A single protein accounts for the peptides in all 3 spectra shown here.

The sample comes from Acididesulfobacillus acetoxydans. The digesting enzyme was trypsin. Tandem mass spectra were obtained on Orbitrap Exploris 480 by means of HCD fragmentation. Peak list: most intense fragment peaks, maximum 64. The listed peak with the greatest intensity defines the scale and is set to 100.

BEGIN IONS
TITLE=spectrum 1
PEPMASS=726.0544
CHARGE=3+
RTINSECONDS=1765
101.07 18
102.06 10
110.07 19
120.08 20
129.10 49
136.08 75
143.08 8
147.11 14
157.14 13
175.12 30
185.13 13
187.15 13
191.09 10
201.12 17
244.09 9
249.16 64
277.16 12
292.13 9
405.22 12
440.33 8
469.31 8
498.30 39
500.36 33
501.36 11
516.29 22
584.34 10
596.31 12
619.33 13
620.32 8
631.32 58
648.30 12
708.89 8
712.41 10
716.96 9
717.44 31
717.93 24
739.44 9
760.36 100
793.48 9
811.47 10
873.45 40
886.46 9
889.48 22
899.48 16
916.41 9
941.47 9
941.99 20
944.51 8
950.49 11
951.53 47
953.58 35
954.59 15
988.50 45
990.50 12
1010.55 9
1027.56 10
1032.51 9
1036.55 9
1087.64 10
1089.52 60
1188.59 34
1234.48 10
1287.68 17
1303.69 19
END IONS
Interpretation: LYQDGAKLVVTDIEDNNLR
Posterior probability: 0.99
Identified fragments: 175.12 y(1), 516.29 y(4), 631.32 y(5), 760.36 y(6), 873.45 y(7), 1089.52 y(9), 1188.59 y(10), 1287.68 y(11), 886.46 y(16)++, 950.49 y(17)++, 277.16 b(2), 405.22 b(3), 648.30 b(6), 889.48 b(8), 1087.64 b(10), 1303.69 b(12), 708.89 b(13)++, 941.99 y(17)-NH3++, 249.16 a(2), 201.12 int(VT), 244.09 int(QD), 292.13 int(YQ), 440.33 int(KLVV), 101.07 immonium Q, 102.06 immonium E, 136.08 immonium Y

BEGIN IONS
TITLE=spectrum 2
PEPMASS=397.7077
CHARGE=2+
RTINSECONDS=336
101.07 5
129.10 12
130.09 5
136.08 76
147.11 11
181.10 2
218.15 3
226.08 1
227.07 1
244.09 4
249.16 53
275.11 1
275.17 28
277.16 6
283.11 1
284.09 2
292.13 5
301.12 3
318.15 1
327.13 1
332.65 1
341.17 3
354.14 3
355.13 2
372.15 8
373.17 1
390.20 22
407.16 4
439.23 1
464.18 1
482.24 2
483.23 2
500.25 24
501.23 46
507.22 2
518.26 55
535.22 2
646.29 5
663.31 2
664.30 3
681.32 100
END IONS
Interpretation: LYQDGAK
Posterior probability: 0.99
Identified fragments: 147.11 y(1), 218.15 y(2), 275.17 y(3), 390.20 y(4), 518.26 y(5), 681.32 y(6), 341.17 y(6)++, 277.16 b(2), 129.10 y(1)-H2O, 130.09 y(1)-NH3, 500.25 y(5)-H2O, 501.23 y(5)-NH3, 663.31 y(6)-H2O, 664.30 y(6)-NH3, 332.65 y(6)-NH3++, 249.16 a(2), 244.09 int(QD), 292.13 int(YQ), 301.12 int(QDG), 372.15 int(QDGA), 407.16 int(YQD), 101.07 immonium Q, 136.08 immonium Y

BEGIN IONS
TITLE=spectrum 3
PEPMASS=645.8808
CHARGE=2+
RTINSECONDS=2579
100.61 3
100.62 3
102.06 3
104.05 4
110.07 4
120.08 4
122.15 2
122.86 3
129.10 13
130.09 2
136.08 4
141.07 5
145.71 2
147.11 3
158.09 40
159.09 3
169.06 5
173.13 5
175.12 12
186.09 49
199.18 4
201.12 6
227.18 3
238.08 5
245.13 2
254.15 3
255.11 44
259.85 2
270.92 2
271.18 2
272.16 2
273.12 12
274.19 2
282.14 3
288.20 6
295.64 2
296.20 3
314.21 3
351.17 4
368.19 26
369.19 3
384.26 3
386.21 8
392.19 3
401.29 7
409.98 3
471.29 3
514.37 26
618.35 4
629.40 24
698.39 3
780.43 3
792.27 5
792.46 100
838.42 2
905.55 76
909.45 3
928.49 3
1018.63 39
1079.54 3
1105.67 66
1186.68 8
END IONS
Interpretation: NASLIYDILLR
Posterior probability: 0.99
Identified fragments: 175.12 y(1), 288.20 y(2), 401.29 y(3), 514.37 y(4), 629.40 y(5), 792.46 y(6), 905.55 y(7), 1018.63 y(8), 1105.67 y(9), 186.09 b(2), 273.12 b(3), 386.21 b(4), 271.18 y(2)-NH3, 384.26 y(3)-NH3, 169.06 b(2)-NH3, 255.11 b(3)-H2O, 368.19 b(4)-H2O, 158.09 a(2), 245.13 a(3), 173.13 int(SL-CO), 199.18 int(LI-CO), 201.12 int(SL), 227.18 int(LI), 254.15 int(ASL-H2O), 272.16 int(ASL), 296.20 int(SLI-H2O), 314.21 int(SLI), 392.19 int(IYD), 136.08 immonium Y, 159.09 a(2) M+1

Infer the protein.
Glutamate/leucine/phenylalanine/valine dehydrogenase signature (DEACI_0616, A0A8S0X3C6).

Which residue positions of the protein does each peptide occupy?
LYQDGAK (200-206), LYQDGAKLVVTDIEDNNLR (200-218), NASLIYDILLR (318-328).

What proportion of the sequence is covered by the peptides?
Residues covered: 30; residues in the protein: 364; coverage: 8%.